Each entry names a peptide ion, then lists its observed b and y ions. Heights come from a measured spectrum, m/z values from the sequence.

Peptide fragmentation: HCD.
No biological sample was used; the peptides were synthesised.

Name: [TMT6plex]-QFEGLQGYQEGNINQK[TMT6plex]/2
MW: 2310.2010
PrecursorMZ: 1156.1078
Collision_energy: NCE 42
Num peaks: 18
358.229 100 b1
376.276 38 y1
504.334 20 y2
505.297 34 b2
618.377 29 y3
634.340 43 b3
690.359 2 y10 2+
691.361 57 b4
731.461 7 y4
804.445 24 b5
845.504 2 y5
902.526 9 y6
932.504 19 b6
989.525 12 b7
1031.568 3 y7
1152.589 4 b8
1159.627 2 y8
1379.712 2 y10

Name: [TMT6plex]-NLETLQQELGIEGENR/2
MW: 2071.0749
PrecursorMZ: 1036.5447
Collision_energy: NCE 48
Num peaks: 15
175.119 31 y1
289.162 32 y2
344.213 100 b1
418.204 3 y3
457.297 32 b2
475.226 26 y4
586.340 52 b3
604.269 5 y5
687.387 37 b4
774.374 5 y7
800.472 13 b5
887.458 7 y8
928.530 10 b6
1016.501 1 y9
1056.589 2 b7

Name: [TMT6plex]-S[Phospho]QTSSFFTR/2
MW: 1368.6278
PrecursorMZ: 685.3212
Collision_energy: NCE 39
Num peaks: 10
175.119 100 y1
276.167 17 y2
397.169 13 b1
423.235 12 y3
570.303 9 y4
626.275 2 b3
657.336 11 y5
744.367 18 y6
845.415 18 y7
973.474 13 y8

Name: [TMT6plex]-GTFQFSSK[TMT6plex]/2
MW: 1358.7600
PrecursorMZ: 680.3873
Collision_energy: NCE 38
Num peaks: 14
287.192 47 b1
376.276 58 y1
388.239 69 b2
463.308 57 y2
535.308 55 b3
550.340 86 y3
663.366 100 b4
697.408 70 y4
810.435 41 b5
825.467 32 y5
897.467 27 b6
972.535 25 y6
984.499 12 b7
1073.583 11 y7

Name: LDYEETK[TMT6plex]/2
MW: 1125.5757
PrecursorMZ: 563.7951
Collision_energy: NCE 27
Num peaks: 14
229.118 25 b2
368.208 3 y4 2+
376.276 43 y1
392.182 21 b3
449.740 31 y5 2+
477.323 87 y2
507.253 2 y6 2+
521.224 16 b4
606.366 100 y3
650.267 7 b5
735.409 46 y4
751.314 1 b6
898.472 18 y5
1013.499 7 y6

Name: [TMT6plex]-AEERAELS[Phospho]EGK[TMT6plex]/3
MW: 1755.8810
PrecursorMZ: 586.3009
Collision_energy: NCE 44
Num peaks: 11
301.207 49 b1
358.200 63 b4 2+
376.276 77 y1
393.719 15 b5 2+
430.250 64 b2
433.297 100 y2
458.240 84 b6 2+
486.236 9 y6 2+
559.292 33 b3
562.340 35 y3
715.394 27 b4

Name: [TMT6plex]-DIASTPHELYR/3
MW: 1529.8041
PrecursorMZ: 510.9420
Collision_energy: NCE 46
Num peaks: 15
175.119 49 y1
338.182 13 y2
345.197 100 b1
359.188 24 y5 2+
407.714 2 y6 2+
451.266 35 y3
458.281 96 b2
476.258 2 b7 2+
529.318 78 b3
580.309 56 y4
616.350 42 b4
717.368 39 y5
814.421 17 y6
1002.500 2 y8
1073.537 1 y9

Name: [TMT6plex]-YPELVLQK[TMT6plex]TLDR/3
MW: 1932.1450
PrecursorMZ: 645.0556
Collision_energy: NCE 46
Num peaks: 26
175.119 100 y1
290.146 8 y2
393.234 72 b1
403.230 7 y3
431.271 2 y5 2+
490.286 3 b2
495.301 3 y6 2+
504.278 10 y4
551.843 4 y7 2+
601.377 4 y8 2+
619.329 69 b3
657.919 8 y9 2+
722.440 4 y10 2+
732.413 48 b4
770.967 26 y11 2+
831.481 21 b5
861.536 6 y5
880.024 2 b11 2+
944.565 7 b6
989.594 9 y6
1072.624 3 b7
1102.678 17 y7
1201.747 9 y8
1314.831 5 y9
1443.873 4 y10
1540.926 5 y11

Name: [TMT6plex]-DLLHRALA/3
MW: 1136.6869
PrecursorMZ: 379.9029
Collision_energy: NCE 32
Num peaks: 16
203.139 4 y2
284.172 26 y5 2+
340.714 5 y6 2+
345.197 100 b1
354.716 6 b4 2+
397.256 1 y7 2+
430.277 59 y4
432.766 44 b5 2+
458.281 100 b2
468.285 21 b6 2+
524.827 4 b7 2+
567.336 75 y5
571.365 29 b3
680.420 7 y6
708.424 2 b4
793.504 1 y7